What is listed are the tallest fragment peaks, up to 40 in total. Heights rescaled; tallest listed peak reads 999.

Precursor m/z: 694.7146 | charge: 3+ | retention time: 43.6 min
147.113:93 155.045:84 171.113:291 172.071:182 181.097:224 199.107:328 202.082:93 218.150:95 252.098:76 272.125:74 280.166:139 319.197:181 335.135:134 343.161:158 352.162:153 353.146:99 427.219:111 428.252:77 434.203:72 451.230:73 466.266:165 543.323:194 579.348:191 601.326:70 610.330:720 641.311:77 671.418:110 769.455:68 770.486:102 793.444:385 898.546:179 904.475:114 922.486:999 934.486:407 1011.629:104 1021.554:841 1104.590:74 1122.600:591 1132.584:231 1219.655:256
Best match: SNQSQALDNLIQVKPSALR (90%)
Mods: none
Elemental formula: C88H152N28O30
Theoretical neutral mass: 2081.1229 Da
Precursor error: -0.5 ppm
Matched intensity: 10%
Backbone bonds with an ion: 7 of 18
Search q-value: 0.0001
Source protein: Sciellin (SCEL, A0A3Q1LGF4)
Residues: 521-539
Stretches of unproven order: S1-N2, Q3-Q5, A6-L10, P15-R19
Interpreted peaks: 543.323 -> y5, 671.418 -> y6, 770.486 -> y7, 898.546 -> y8, 1011.629 -> y9, 769.455 -> y14(2+), 202.082 -> b2

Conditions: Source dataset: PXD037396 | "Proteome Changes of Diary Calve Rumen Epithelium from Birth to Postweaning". The sample comes from Bos taurus. Sample conditions: strain: Holstein; material: rumen epithelium. Proteins were proteolysed with trypsin. The instrument was Q Exactive HF, and the fragmentation method was HCD.